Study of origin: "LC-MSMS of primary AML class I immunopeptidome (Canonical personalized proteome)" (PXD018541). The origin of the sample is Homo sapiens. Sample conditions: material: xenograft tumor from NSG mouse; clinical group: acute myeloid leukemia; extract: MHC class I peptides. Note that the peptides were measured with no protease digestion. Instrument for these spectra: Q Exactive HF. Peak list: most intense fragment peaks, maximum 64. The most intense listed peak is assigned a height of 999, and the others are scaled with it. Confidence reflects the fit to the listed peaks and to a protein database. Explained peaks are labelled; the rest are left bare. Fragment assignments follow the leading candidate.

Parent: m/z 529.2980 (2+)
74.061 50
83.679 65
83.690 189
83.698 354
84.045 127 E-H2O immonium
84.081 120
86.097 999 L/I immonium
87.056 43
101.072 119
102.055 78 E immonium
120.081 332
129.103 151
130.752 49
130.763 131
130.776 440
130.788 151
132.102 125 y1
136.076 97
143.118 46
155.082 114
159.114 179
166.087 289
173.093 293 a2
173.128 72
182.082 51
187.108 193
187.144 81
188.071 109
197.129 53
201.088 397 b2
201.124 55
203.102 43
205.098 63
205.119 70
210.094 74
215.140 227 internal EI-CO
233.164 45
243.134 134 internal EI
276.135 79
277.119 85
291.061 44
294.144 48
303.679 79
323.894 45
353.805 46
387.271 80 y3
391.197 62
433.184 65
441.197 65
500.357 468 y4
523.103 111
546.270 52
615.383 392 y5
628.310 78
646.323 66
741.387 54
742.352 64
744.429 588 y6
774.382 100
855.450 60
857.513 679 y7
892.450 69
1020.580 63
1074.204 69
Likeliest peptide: AEIEDIRVL
Estimated confidence: confident
PTMs: none
Molecular formula: C46H80N12O16
Precursor error: -0.1 ppm
Share of listed intensity explained: 47%
Cleavages seen: 6 of 8
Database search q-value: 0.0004
Protein match: Kinesin-like protein KIF20B (KIF20B, Q96Q89)
Location: 872-880
Precursor neutral mass: 1056.581 Da
Residues the ladder does not order: A1-E2, R7-V8